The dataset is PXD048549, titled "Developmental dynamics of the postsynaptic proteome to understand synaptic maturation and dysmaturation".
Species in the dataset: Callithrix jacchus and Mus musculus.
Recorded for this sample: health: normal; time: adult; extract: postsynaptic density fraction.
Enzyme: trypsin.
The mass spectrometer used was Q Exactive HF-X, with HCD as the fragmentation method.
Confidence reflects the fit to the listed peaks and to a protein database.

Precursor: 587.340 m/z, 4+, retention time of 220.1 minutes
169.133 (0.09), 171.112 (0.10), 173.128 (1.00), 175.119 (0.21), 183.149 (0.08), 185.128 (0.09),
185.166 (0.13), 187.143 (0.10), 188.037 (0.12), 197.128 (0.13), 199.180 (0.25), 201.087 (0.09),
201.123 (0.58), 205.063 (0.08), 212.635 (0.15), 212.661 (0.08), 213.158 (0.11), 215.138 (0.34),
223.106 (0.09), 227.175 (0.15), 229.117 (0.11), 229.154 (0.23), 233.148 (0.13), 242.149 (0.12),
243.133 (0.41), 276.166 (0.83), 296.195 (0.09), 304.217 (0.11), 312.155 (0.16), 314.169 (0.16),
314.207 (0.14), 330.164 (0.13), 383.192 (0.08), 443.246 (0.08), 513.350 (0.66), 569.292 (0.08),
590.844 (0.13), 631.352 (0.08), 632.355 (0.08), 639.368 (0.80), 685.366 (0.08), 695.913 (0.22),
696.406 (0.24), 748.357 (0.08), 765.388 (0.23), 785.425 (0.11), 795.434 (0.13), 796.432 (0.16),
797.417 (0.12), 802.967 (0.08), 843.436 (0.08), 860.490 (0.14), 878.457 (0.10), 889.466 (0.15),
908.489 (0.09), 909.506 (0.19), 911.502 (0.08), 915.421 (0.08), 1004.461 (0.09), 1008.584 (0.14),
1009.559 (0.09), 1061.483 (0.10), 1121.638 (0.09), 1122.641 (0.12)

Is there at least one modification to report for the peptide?
Modifications to report: none.

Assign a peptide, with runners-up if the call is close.
SLLEALDTILPPTRPTDKPLR
Estimated confidence: firm, 99%

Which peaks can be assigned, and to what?
173.128: a2, 276.166: y7(3+), 639.368: y11(2+), 513.350: y4, 201.123: b2, 243.133: int. LE, 215.138: int. TI, 199.180: int. LL-28, 695.913: y12(2+), 175.119: y1, 314.169: int. LEA, 312.155: int. LDT-18, 227.175: int. LL, 860.490: y15(2+), 314.207: b3, 590.844: y10(2+), 197.128: int. TI-18, 330.164: int. LDT, 229.117: int. LD, 187.143: int. TI-28, 296.195: b3-18, 1121.638: y20-17(2+), 908.489: b17-18(2+), 185.128: int. AL, 201.087: int. EA, 802.967: y14(2+), 443.246: b4, 843.436: b8